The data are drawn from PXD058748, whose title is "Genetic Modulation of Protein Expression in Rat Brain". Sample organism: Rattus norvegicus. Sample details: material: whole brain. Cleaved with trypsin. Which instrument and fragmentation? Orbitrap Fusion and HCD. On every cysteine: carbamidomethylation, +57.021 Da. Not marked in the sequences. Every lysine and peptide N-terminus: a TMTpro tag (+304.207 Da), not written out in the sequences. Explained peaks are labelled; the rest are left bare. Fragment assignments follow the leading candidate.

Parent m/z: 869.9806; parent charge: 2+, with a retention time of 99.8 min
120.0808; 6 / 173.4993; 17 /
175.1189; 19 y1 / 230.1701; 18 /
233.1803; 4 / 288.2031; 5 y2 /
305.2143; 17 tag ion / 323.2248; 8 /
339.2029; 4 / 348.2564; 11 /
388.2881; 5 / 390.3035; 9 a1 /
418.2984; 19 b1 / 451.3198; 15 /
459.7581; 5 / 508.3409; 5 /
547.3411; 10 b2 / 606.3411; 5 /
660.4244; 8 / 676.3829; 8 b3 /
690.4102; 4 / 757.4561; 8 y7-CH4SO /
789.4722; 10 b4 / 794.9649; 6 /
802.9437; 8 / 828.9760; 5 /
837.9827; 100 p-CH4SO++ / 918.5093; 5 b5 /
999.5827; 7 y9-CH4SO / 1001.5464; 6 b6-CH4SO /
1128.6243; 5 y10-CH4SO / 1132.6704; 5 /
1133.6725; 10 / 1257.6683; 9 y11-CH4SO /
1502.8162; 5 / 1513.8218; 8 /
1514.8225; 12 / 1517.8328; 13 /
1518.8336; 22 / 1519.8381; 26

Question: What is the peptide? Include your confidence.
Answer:
- LEELEM[Oxidation]LVSSLR (prob. 0.99)

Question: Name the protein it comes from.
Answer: Tenascin (Tnc, A0A8I6ARC1), residues 126 to 137; the same sequence is also encoded elsewhere (other genes: 1).